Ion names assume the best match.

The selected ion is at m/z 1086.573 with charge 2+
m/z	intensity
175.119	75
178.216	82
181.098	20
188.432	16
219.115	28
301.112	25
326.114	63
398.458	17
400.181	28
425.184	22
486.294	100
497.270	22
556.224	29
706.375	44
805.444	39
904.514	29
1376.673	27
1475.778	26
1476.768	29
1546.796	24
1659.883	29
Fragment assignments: 301.112: internal-GDQ, 400.181: b4, 486.294: y4, 706.375: y6, 805.444: y7, 904.514: y8, 1376.673: y12, 1475.778: y13, 1546.796: y14, 1659.883: y15
Proposed peptides:
1. VGDQILAVDDEIVVGYPIEK (90%)
Modifications: none | Elemental formula: C98H158N22O33 | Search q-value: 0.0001 | Species: Homo sapiens | Precursor neutral mass: 2171.131 Da | Order taken from the database: V1-Q4, D9-I12, G15-Y16, P17-K20

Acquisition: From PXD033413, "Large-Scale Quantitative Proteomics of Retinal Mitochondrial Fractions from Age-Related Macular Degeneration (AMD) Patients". The sample was prepared from Homo sapiens. Recorded for this sample: material: retinal pigment epithelium, organelle-enriched fraction; clinical group: no AMD (Minnesota Grading System stage 1). Digestion protease: trypsin. What were the spectra measured on? Orbitrap Fusion Lumos.